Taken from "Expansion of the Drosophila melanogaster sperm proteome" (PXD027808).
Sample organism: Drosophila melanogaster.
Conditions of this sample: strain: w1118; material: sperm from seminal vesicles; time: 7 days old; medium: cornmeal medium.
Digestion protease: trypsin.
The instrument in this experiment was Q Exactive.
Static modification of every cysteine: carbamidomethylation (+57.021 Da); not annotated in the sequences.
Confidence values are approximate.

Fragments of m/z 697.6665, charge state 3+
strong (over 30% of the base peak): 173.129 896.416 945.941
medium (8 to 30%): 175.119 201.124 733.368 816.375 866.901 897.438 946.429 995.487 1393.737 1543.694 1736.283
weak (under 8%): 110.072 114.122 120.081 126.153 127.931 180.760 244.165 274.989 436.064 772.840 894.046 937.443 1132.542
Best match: SIGTTAQGNEHVYFQAPDR
Confidence: 90%
PTMs: none
Chemical formula: C90H135N27O31
Calculated monoisotopic mass: 2089.9817 Da
Matched intensity: 75%
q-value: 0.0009
Protein: Laminin subunit gamma-1 (LanB2, P15215)
Observed mass: 2089.978 Da
Residues whose order the peaks leave open: S1-I2, G3-T4, A6-E10, F14-D18
Labelled peaks:
- 110.072: H immonium
- 120.081: F immonium
- 173.129: a2
- 175.119: y1
- 201.124: b2
- 733.368: y6
- 816.375: y14++
- 866.901: y15++
- 896.416: y7
- 937.443: y17-NH3++
- 945.941: y17++
- 995.487: y8
- 1132.542: y9
- 1543.694: y13-NH3